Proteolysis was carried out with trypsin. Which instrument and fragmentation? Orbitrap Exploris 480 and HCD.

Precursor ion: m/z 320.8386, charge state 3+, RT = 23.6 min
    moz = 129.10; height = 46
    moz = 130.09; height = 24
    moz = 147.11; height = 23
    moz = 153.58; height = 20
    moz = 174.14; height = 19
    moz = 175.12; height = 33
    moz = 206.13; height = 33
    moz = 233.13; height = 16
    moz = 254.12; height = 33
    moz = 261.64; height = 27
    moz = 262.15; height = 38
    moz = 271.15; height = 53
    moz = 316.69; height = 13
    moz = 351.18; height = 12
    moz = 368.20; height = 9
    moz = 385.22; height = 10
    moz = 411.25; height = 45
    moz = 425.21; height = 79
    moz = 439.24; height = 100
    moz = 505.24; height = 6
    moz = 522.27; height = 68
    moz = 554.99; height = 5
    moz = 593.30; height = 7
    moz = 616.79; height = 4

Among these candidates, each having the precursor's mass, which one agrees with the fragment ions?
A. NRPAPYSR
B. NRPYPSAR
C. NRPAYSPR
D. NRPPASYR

Answer: A

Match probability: 0.99
Fragment annotation:
175.12	y1
254.12	b2-NH3
261.64	y4^2
262.15	y2
271.15	b2
351.18	b3-NH3
368.20	b3
411.25	a4
425.21	y3
439.24	b4
505.24	y4-NH3
522.27	y4
593.30	y5